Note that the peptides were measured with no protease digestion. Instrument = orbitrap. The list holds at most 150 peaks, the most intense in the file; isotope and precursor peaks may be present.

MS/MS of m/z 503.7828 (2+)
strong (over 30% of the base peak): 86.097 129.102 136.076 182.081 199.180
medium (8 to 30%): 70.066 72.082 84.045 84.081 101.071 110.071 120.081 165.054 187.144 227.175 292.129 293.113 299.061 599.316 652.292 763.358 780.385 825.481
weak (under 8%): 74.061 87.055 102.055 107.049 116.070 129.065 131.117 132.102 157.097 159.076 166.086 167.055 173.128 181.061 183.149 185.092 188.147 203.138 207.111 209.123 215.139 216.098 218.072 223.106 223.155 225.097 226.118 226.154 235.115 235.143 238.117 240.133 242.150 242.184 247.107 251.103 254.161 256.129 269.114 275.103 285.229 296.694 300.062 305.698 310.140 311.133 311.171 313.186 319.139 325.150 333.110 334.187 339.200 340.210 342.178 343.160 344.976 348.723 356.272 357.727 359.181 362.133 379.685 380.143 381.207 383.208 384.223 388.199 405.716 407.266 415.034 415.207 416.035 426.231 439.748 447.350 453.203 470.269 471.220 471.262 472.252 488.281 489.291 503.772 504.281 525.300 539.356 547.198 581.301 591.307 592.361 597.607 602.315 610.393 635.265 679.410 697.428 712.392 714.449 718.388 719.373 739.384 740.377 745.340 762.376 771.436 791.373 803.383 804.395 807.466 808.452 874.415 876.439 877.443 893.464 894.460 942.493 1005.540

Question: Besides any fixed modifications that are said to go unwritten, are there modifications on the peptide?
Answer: Modifications to report: none.

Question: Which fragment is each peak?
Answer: 70.066 (P immonium), 84.045 (Q-NH3 immonium), 84.081 (K-NH3 immonium), 86.097 (L/I immonium), 101.071 (Q immonium), 136.076 (Y immonium), 157.097 (PS-CO internal), 159.076 (SA internal), 182.081 (y1), 185.092 (PS internal), 199.180 (a2), 216.098 (SQ internal), 226.154 (KP internal), 227.175 (b2), 238.117 (PSA-H2O internal), 242.184 (LK internal), 256.129 (PSA internal), 292.129 (y2-H2O), 293.113 (y2-NH3), 296.694 (b6-H2O++), 305.698 (b6++), 310.140 (y2), 313.186 (KPS internal), 340.210 (b7-H2O++), 343.160 (PSAS internal), 380.143 (y3-NH3), 384.223 (KPSA internal), 471.220 (PSASQ internal), 539.356 (b5), 610.393 (b6), 635.265 (y6-NH3), 652.292 (y6), 679.410 (b7-H2O), 697.428 (b7), 762.376 (y7-H2O), 763.358 (y7-NH3), 780.385 (y7), 807.466 (b8-H2O), 808.452 (b8-NH3), 825.481 (b8), 876.439 (y8-NH3), 877.443 (y8-NH3 isotope), 893.464 (y8), 894.460 (y8 isotope)

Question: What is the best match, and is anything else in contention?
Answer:
#1 LLKPSASQY | secure, 99%

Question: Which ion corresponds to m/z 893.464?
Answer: m/z 893.464 is assigned as y8, that is, the last 8 residues (LKPSASQY), charge 1+.